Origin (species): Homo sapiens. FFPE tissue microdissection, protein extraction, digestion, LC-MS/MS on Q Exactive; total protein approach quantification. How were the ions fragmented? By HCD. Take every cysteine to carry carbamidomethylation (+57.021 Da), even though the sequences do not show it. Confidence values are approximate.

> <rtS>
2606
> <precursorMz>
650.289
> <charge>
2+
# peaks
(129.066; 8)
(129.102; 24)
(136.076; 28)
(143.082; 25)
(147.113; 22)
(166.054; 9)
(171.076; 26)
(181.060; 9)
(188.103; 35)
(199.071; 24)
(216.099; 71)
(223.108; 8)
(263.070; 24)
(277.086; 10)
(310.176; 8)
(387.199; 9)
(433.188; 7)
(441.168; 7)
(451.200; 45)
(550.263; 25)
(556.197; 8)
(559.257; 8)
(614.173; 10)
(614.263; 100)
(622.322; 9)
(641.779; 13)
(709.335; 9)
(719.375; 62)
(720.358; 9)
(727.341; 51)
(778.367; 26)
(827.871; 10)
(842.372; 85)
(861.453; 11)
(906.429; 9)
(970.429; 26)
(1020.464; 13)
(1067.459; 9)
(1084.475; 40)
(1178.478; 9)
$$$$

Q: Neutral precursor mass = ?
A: Multiplying (m/z − 1.00728) by 2 gives a neutral mass of 1298.563 Da.

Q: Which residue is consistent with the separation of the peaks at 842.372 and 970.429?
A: Spacing 128.057 -> glutamine (Q), residue mass 128.059.

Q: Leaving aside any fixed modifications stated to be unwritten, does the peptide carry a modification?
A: Yes - oxidation on M10.

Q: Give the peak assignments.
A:
m/z 166.054: y1 +M[+15.9949]
m/z 451.200: y3 +RE
m/z 614.263: y4 +Y
m/z 727.341: y5 +I
m/z 842.372: y6 +D
m/z 970.429: y7 +Q
m/z 1084.475: y8 +N
m/z 216.099: b2 +NT
m/z 277.086: y2-H2O
m/z 387.199: y3-CH4SO
m/z 433.188: y3-H2O
m/z 550.263: y4-CH4SO
m/z 709.335: y5-H2O
m/z 906.429: y7-CH4SO
m/z 1067.459: y8-NH3
m/z 199.071: b2-NH3
m/z 441.168: b4-NH3
m/z 556.197: b5-NH3
m/z 559.257: b9-NH3++
m/z 188.103: a2
m/z 641.779: parent-NH3++
m/z 136.076: Y immonium

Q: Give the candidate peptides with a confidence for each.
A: NTNQDIYREM[+15.9949]
Estimated confidence: 0.99

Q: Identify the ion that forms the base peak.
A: For m/z 614.263, the assignment is y4: the last 4 residues (YREM), charge 1+.

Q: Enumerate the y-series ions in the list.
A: y1, y3, y4, y5, y6, y7 and y8.

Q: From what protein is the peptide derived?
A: Peptidyl-prolyl cis-trans isomerase-like 4 (PPIL4, Q8WUA2), residues 406 to 415.